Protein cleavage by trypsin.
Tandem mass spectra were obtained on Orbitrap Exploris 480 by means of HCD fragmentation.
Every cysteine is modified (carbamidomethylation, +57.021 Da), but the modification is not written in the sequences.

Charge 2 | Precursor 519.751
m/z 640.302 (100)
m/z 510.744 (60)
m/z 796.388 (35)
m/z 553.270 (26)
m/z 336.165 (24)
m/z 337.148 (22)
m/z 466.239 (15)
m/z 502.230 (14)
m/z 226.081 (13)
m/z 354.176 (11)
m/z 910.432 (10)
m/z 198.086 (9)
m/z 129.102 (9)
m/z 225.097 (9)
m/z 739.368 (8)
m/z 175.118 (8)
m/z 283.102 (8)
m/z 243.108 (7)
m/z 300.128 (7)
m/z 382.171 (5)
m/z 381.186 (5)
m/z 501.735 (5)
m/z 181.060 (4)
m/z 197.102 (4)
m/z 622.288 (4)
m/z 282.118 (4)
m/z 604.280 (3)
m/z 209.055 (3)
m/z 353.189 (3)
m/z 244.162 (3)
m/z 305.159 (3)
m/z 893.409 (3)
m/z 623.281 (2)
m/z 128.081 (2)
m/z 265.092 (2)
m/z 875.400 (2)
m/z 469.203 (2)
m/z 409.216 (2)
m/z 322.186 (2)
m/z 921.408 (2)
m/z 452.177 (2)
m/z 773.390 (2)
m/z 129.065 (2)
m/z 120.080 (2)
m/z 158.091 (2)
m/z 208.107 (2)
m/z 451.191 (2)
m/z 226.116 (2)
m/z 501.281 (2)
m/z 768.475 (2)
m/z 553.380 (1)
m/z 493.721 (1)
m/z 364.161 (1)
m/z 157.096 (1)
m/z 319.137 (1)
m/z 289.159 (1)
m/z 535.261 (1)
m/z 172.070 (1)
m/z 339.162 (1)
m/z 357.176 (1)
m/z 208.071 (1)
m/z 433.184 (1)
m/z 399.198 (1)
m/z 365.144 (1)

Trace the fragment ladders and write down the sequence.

The precursor appears at m/z 519.751 with charge 2+; its neutral mass is 1037.487 Da.

y series from the C-terminal end, starting value H2O + H+ (19.018):
y1 175.118: +156.100 = R
y2 322.186: +147.068 = F
y3 409.216: +87.030 = S
y4 466.239: +57.023 = G
y5 553.270: +87.031 = S
y6 640.302: +87.032 = S
y7 739.368: +99.066 = V
y8 796.388: +57.020 = G
y9 910.432: +114.044 = N
Step from the final y ion to the whole peptide (MH+): 128.06 = Q

b series read N-terminus first; origin at a proton (1.007):
b2 243.108: +242.101 = perhaps N + Q (order unknown)
b3 300.128: +57.020 = G
b4 399.198: +99.070 = V

Match = QNGVSSGSFR, mass (calc.) = 1037.489 Da.

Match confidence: 0.99
What each peak is: 175.118 = y1, 322.186 = y2, 409.216 = y3, 466.239 = y4, 553.270 = y5, 640.302 = y6, 739.368 = y7, 796.388 = y8, 910.432 = y9, 243.108 = b2, 300.128 = b3, 399.198 = b4, 158.091 = y1-NH3, 305.159 = y2-NH3, 535.261 = y5-H2O, 622.288 = y6-H2O, 623.281 = y6-NH3, 893.409 = y9-NH3, 225.097 = b2-H2O, 226.081 = b2-NH3, 282.118 = b3-H2O, 283.102 = b3-NH3, 381.186 = b4-H2O, 382.171 = b4-NH3, 469.203 = b5-NH3, 510.744 = precursor-H2O(2+), 129.102 = internal-GV-CO, 157.096 = internal-GV, 172.070 = internal-NG, 120.080 = F immonium